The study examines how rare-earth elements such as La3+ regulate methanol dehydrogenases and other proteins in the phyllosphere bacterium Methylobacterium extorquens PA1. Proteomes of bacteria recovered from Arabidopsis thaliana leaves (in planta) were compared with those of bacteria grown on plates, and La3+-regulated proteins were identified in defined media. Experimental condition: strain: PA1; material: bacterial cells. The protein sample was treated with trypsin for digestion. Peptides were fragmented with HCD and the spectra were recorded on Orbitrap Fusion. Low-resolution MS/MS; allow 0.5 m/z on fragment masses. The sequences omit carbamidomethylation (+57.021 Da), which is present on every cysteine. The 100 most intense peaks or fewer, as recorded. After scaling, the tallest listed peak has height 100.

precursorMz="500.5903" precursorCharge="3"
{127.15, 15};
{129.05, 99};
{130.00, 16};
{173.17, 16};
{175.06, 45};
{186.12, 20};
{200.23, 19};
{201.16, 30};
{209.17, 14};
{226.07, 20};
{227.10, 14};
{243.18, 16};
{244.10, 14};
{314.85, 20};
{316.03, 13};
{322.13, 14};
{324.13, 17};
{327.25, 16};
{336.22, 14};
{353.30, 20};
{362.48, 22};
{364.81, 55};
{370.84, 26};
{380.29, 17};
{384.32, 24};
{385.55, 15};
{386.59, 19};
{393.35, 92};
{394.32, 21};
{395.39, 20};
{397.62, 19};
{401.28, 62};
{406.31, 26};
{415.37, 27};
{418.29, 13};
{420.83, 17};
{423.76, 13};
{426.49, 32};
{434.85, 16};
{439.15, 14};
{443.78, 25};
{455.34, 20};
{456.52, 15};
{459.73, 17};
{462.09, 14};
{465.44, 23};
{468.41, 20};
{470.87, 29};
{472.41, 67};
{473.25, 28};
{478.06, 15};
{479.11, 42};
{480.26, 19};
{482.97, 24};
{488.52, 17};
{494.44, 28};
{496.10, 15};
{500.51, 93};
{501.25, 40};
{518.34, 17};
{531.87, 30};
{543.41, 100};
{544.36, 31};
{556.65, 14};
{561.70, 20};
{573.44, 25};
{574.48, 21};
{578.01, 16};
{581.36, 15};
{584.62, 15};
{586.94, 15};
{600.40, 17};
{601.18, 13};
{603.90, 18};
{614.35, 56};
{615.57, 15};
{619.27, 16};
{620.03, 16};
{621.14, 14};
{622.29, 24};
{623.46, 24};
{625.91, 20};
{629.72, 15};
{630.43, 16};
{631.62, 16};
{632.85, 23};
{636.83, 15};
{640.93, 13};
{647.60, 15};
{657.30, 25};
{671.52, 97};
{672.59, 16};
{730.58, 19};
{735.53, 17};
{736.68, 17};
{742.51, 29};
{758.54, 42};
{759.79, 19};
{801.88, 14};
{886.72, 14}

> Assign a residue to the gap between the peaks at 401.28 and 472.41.
Observed 71.13, residue mass 71.04, matched to alanine (A).

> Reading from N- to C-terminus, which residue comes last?
Arginine, written R.

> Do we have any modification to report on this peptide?
None to report.

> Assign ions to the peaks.
543.41 = y(5); 671.52 = y(7); 472.41 = y(4); 401.28 = y(3); 614.35 = y(6); 175.06 = y(1); 479.11 = b(10)++; 758.54 = b(7); 544.36 = y(5) 13C; 742.51 = y(8); 473.25 = y(4) 13C; 415.37 = b(8)++; 573.44 = b(5); 384.32 = y(3)-NH3; 455.34 = y(4)-NH3 or y(10)-H2O++; 327.25 = b(3)-H2O or y(7)-H2O++; 672.59 = y(7) 13C; 630.43 = b(6)

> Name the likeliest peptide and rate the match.
1. TSRVEGQAGAAAPER (confidence 99%)